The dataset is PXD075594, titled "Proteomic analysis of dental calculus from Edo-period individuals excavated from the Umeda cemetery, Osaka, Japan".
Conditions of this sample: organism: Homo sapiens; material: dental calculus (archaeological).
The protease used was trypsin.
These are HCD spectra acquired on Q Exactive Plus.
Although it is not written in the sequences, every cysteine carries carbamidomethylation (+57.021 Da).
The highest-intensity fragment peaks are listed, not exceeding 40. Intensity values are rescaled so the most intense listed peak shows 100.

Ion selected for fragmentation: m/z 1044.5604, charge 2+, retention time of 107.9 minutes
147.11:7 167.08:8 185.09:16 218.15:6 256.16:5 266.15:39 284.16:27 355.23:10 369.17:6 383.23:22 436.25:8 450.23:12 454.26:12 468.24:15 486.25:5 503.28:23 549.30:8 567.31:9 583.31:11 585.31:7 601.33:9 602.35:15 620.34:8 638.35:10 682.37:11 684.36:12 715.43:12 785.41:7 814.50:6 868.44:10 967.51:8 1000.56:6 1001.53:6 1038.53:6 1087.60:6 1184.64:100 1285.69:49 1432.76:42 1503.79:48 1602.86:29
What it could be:
1) TTPSVVAFTPSGEVLVGEVAK (prob. 99%)
Modifications: none
Chemical formula: C94H154N22O31
Monoisotopic mass: 2087.1150 Da
Intensity explained: 81%
Cleavages seen: 13 of 20
Order not fixed by the main ion series: T1-V5, G12-E13, G17-V19
Peak labels:
147.11 7 y1+
167.08 8 ?
185.09 16 b2-H2O+
218.15 6 y2+
256.16 5 ?
266.15 39 int. PSV-H2O
284.16 27 int. PSV
355.23 10 ?
369.17 6 b4-H2O+
383.23 22 int. PSVV
436.25 8 ?
450.23 12 ?
454.26 12 int. PSVVA
468.24 15 b5-H2O+
486.25 5 b5+
503.28 23 y5+
549.30 8 ?
567.31 9 b6-H2O+
583.31 11 ?
585.31 7 ?
601.33 9 int. PSVVAF
602.35 15 y6+
620.34 8 ?
638.35 10 b7-H2O+
682.37 11 ?
684.36 12 ?
715.43 12 y7+
785.41 7 b8-H2O+
814.50 6 y8+
868.44 10 ?
967.51 8 ?
1000.56 6 y10+
1001.53 6 b10+
1038.53 6 ?
1087.60 6 y11+
1184.64 100 y12+
1285.69 49 y13+
1432.76 42 y14+
1503.79 48 y15+
1602.86 29 y16+